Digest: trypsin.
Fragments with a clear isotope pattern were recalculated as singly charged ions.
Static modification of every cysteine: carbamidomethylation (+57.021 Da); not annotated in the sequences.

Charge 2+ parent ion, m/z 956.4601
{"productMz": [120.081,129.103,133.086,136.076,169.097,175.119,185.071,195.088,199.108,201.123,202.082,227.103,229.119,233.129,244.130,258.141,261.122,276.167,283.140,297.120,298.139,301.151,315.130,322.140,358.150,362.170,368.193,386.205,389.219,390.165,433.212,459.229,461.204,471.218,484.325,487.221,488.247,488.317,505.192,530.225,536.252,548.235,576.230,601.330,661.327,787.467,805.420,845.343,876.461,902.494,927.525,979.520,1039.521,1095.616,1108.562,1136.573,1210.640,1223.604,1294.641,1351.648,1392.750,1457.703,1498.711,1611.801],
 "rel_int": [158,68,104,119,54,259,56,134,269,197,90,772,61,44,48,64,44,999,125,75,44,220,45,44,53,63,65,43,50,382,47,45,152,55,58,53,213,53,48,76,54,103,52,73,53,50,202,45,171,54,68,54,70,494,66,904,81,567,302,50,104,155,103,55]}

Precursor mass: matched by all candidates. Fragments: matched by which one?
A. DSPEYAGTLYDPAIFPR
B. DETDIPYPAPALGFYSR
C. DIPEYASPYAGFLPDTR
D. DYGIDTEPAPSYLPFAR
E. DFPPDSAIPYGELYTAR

Answer C: DIPEYASPYAGFLPDTR.

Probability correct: 99%
What each peak is: 120.081 = imm(F); 136.076 = imm(Y); 175.119 = y1; 199.108 = int. PE-CO; 201.123 = a2; 227.103 = int. PE; 229.119 = b2; 233.129 = int. PY-CO; 261.122 = int. PY; 276.167 = y2; 322.140 = int. YAS; 389.219 = int. AGFL; 390.165 = int. PEY; 461.204 = int. PEYA; 471.218 = y4-NH3; 488.247 = y4; 536.252 = int. PYAGF; 548.235 = int. PEYAS; 601.330 = y5; 805.420 = y7; 876.461 = y8; 1039.521 = y9; 1136.573 = y10; 1223.604 = y11; 1294.641 = y12; 1457.703 = y13